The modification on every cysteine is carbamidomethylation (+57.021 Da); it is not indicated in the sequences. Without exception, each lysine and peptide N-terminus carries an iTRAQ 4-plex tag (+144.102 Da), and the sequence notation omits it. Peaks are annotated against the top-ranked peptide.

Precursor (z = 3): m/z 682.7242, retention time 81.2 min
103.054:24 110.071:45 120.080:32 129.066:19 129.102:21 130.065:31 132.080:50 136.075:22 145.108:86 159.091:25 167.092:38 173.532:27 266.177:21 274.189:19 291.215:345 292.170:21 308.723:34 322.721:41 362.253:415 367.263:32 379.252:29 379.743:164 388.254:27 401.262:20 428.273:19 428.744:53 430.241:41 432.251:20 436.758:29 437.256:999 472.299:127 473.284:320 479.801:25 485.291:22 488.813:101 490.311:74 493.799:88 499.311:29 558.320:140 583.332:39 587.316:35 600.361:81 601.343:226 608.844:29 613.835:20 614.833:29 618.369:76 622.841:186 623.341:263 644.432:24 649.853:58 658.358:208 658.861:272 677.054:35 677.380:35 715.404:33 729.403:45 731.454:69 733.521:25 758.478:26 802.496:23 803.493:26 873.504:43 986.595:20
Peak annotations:
ion	m/z
whole tag	145.108
b2^2	266.177
y1-NH3	274.189
y1	291.215
b3^2	322.721
y2	362.253
b4^2	379.743
b5-NH3^2	428.744
b5^2	437.256
y3-H2O	472.299
y3-NH3	473.284
y3	490.311
b6^2	493.799
b7^2	558.320
y4-H2O	600.361
y4-NH3	601.343
b8-H2O^2	613.835
y4	618.369
b8^2	622.841
b8^2+i	623.341
b3	644.432
b9^2	658.358
b9^2+i	658.861
parent-NH3^3	677.054
y5	731.454
b4	758.478
y6	802.496
b5	873.504
b6	986.595
Putative peptide: NKLNDLEEALQQAK
Estimated probability: 0.99
Chemical formula: C80[13C]9H152N23[15N]3O28
Calculated monoisotopic mass: 2045.1482 Da
Explained intensity: 80%
Bonds covered: 12 of 13
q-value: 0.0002
Protein match: Keratin, type II cytoskeletal 2 epidermal (KRT2, P35908)
Protein positions: 440-453
Species: Homo sapiens
Order not fixed by the main ion series: N1-K2

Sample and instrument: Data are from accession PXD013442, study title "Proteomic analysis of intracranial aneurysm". Sample source (organism): Homo sapiens. Cleavage enzyme: trypsin. Spectra were acquired by HCD fragmentation; the instrument was LTQ Orbitrap.